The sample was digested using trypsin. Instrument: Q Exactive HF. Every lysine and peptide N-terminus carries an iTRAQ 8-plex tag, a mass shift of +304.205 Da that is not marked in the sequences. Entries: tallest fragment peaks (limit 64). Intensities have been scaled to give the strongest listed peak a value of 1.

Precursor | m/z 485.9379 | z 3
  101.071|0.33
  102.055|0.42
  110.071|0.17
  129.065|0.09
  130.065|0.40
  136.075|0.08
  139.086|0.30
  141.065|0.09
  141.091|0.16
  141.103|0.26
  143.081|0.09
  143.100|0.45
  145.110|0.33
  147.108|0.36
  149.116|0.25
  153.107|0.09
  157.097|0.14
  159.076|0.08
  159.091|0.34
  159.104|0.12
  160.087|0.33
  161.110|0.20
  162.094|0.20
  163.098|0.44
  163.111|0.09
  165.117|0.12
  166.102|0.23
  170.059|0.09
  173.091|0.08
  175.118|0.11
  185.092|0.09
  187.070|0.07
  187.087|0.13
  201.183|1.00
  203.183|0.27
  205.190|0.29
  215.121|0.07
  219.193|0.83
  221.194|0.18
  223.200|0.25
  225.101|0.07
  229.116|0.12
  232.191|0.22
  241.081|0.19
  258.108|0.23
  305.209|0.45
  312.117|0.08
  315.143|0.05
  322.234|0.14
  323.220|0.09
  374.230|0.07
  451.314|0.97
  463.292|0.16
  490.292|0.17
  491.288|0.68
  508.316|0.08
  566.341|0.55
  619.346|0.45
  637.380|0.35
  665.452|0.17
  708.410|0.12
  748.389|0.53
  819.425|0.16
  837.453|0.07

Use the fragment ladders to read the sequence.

The neutral mass calculated from the precursor m/z 485.9379 and charge 3+ is 1454.792 Da.

y ions in order from the C-terminus, measured from water plus a proton (19.018):
y1 451.314: +432.296 = K(+304.21)
y2 566.341: +115.027 = D
y3 637.380: +71.039 = A
y4 708.410: +71.030 = A
y5 837.453: +129.043 = E
Going from the last y ion to the whole peptide (MH+): 618.35 = possibly Q + W, after taking off the terminal +304.21

b series, N-terminal end first, starting from the mass of a proton (1.007):
b1 491.288: +490.281 = W with the terminal +304.21
b2 619.346: +128.058 = Q
b3 748.389: +129.043 = E
b4 819.425: +71.036 = A
Gap from the last b ion to MH+ - H2O: 618.36 = possibly K(+304.21) + W

Matched to WQEAADK, 1454.798 Da calc.

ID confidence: near certain
Peak identities:
451.314,y1
566.341,y2
637.380,y3
708.410,y4
837.453,y5
491.288,b1
619.346,b2
748.389,b3
819.425,b4
463.292,a1
258.108,int(AAD)
101.071,immonium Q
102.055,immonium E
159.091,immonium W
305.209,whole tag